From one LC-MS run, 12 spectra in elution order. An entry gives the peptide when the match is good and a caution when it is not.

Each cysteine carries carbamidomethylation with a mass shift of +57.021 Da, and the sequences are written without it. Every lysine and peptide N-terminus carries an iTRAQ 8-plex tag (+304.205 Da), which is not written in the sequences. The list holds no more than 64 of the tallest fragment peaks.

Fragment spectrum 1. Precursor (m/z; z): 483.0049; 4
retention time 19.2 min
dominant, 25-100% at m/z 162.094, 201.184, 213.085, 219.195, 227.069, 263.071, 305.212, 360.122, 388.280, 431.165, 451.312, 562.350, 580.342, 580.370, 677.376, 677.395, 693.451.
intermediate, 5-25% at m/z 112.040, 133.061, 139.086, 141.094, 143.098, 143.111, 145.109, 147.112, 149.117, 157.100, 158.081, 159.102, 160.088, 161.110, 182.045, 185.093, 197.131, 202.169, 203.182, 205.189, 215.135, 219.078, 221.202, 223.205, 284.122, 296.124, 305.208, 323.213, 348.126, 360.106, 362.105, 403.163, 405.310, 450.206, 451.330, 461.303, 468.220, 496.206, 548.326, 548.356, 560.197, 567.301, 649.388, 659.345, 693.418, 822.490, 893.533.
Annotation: none made
Proposed sequence: none found

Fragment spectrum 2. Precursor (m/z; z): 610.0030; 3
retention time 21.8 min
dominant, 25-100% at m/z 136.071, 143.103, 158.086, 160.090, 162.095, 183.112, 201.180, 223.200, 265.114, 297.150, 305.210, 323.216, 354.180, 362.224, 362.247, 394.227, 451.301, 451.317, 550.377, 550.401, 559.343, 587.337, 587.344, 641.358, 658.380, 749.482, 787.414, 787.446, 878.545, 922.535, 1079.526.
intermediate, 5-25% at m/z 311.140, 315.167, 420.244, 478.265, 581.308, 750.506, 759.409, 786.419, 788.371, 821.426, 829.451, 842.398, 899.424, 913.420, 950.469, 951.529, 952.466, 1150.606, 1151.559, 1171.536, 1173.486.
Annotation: 451.317 (y1 +K), 550.377 (y2 +V), 749.482 (y4 +AQ), 587.344 (b3 +GPQ), 658.380 (b4 +A), 787.414 (b5 +E), 1079.526 (b7 +YE), 641.358 (b4-NH3), 559.343 (a3), 305.210 (cleaved tag)
Proposed sequence: GPQAEYEAQVK
Confidence in the match: fairly high
Molecular formula: C67[13C]14H130N20[15N]2O25 | Theoretical neutral mass: 1826.9988 Da | Error: -6.3 ppm | Share of listed intensity explained: 29% | Bond coverage: 6 of 10

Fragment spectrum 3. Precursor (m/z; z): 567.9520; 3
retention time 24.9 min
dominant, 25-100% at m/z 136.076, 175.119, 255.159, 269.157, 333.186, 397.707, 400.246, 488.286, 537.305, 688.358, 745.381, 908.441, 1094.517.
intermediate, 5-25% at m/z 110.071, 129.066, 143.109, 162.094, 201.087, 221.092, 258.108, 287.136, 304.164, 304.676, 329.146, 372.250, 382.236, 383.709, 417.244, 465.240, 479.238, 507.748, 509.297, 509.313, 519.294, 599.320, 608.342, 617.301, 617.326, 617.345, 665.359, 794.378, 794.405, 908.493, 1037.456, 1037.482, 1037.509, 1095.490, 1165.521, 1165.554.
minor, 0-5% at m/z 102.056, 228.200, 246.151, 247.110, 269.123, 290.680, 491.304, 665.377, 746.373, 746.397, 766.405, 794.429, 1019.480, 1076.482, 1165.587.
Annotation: none made
Proposed sequence: no reliable match

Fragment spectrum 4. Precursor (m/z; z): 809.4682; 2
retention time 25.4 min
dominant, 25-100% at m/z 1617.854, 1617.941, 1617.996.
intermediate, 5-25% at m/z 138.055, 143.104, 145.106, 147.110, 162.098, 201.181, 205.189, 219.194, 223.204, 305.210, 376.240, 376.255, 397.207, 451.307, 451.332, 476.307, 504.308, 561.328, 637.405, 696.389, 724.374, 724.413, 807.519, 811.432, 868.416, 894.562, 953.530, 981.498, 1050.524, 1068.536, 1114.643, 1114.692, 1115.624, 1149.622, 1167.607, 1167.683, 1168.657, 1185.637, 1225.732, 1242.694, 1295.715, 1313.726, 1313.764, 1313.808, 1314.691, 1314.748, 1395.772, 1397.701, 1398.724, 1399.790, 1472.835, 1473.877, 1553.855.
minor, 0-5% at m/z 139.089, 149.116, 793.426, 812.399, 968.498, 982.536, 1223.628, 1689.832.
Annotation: 807.519 (y5), 894.562 (y6 +S), 1114.643 (y8 +GY), 1242.694 (y9 +Q), 376.255 (b1 +A), 504.308 (b2 +Q), 561.328 (b3 +G), 811.432 (b5 +YS), 793.426 (b5-H2O), 1149.622 (b9-H2O), 476.307 (a2), 1617.941 (prec)
Proposed sequence: AQGYSGLSVK
Confidence in the match: low

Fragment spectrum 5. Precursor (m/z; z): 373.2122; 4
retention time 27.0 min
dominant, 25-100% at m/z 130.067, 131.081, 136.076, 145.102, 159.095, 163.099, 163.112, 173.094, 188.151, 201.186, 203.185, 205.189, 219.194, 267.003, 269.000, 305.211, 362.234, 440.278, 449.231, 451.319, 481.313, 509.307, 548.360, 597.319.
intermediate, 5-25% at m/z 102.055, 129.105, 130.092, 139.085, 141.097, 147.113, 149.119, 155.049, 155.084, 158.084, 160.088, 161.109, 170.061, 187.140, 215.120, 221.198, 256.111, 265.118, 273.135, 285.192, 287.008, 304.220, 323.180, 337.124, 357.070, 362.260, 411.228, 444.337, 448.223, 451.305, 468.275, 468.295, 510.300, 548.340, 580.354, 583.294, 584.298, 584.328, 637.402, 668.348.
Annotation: none made
Proposed sequence: no confident match

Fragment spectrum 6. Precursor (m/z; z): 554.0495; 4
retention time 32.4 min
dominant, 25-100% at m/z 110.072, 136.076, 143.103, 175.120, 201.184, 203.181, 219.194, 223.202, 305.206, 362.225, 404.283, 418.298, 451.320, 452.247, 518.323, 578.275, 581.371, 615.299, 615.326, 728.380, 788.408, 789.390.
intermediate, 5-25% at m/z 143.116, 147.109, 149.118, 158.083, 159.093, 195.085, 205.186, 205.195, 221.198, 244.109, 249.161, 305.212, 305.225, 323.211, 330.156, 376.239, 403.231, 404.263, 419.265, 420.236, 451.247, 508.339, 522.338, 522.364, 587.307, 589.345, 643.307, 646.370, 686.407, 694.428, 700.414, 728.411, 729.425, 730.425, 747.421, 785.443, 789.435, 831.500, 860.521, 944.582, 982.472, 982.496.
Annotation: none made
Proposed sequence: unknown

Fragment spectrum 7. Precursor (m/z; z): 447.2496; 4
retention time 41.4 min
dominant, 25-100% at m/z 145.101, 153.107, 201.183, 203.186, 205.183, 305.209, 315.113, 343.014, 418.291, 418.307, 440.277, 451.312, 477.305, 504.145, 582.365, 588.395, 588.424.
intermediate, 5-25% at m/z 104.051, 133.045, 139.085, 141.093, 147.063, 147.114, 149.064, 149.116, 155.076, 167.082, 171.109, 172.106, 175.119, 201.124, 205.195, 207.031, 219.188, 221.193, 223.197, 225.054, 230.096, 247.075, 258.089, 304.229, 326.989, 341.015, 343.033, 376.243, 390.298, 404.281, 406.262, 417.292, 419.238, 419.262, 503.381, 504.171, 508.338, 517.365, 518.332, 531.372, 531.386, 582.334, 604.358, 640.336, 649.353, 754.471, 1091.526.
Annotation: 451.312 (y1 +K), 418.291 (b1 +L), 531.372 (b2 +L), 588.395 (b3 +G), 390.298 (a1), 503.381 (a2), 104.051 (immonium M), 305.209 (cleaved tag)
Proposed sequence: LLGPCMDIMK
Confidence in the match: fairly high
Molecular formula: C64[13C]14H136N18[15N]2O20S3 | Theoretical neutral mass: 1784.9812 Da | Error: -6.7 ppm | Share of listed intensity explained: 24% | Bond coverage: 4 of 9

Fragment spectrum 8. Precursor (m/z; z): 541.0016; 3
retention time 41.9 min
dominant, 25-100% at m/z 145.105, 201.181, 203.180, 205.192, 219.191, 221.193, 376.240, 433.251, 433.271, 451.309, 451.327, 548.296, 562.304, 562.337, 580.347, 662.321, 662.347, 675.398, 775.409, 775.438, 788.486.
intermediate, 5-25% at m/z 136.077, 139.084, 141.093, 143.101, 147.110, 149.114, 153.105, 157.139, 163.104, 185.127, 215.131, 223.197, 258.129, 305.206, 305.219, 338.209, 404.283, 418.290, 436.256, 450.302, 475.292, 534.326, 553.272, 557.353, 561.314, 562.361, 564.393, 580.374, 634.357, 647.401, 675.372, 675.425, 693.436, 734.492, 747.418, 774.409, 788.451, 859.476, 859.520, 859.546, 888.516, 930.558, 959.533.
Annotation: none made
Proposed sequence: no confident match

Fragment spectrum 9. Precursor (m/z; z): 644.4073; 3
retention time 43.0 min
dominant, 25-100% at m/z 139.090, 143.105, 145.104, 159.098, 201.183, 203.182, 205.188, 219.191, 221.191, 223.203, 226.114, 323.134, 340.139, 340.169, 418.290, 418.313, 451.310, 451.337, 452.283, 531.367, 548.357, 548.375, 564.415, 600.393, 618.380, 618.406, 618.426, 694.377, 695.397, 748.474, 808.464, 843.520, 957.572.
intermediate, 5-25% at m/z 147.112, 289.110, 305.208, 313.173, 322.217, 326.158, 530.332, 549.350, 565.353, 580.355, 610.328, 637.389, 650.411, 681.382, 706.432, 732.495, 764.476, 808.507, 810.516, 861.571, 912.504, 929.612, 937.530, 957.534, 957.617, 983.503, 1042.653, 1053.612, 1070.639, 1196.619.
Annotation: 451.310 (y1 +K), 548.375 (y2 +P), 748.474 (y4 +VT), 861.571 (y5 +L), 418.290 (b1 +L), 531.367 (b2 +L), 618.406 (b3 +S), 843.520 (b5 +PQ), 957.572 (b6 +N), 1070.639 (b7 +L), 957.617 (y6-NH3), 600.393 (b3-H2O), 1053.612 (b7-NH3), 305.208 (cleaved tag)
Proposed sequence: LLSPQNLLVTPK
Confidence in the match: fairly high
Molecular formula: C75[13C]14H155N21[15N]2O23 | Theoretical neutral mass: 1930.2077 Da | Error: -3.9 ppm | Share of listed intensity explained: 32% | Bond coverage: 9 of 11

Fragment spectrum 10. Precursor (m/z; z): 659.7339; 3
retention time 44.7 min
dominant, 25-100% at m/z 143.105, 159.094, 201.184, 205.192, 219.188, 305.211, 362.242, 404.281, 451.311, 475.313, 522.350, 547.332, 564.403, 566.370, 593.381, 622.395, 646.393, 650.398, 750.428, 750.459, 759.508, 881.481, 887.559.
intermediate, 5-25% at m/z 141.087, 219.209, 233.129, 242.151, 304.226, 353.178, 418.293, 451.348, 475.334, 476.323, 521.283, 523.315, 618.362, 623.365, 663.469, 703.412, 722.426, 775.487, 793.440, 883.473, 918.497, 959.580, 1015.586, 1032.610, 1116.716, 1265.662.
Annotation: none made
Proposed sequence: no confident match

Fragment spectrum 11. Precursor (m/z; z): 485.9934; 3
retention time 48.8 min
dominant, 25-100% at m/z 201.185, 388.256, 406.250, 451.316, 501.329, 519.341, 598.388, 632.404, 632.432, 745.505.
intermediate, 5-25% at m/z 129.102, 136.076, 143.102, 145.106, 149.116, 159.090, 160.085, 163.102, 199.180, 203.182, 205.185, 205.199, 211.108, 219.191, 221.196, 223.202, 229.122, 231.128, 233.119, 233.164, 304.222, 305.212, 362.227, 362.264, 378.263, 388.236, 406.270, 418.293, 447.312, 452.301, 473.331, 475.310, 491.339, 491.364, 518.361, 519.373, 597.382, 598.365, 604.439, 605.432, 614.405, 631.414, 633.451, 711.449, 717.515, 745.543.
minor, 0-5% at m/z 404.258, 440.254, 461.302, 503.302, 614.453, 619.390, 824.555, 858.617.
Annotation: 451.316 (y1 +K), 598.388 (y2 +F), 824.555 (y4 +IL), 519.341 (b2 +TL), 632.432 (b3 +L), 745.505 (b4 +I), 501.329 (b2-H2O), 378.263 (a1), 604.439 (a3), 717.515 (a4), 305.212 (cleaved tag)
Proposed sequence: TLLILFK
Confidence in the match: medium

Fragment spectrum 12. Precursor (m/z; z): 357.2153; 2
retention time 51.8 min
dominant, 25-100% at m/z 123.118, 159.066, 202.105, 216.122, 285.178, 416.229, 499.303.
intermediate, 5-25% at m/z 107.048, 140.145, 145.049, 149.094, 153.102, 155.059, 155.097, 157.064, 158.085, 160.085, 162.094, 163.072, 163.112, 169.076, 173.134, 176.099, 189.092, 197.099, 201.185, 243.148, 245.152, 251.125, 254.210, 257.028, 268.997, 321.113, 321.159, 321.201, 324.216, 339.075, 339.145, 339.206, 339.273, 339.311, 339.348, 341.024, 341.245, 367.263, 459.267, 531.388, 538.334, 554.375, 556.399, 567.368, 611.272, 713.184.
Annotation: none made
Proposed sequence: unassigned

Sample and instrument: The sample was obtained from Felis catus. Sample details: time: 7 days post-infection. The protease used was trypsin. Measured on TripleTOF 5600.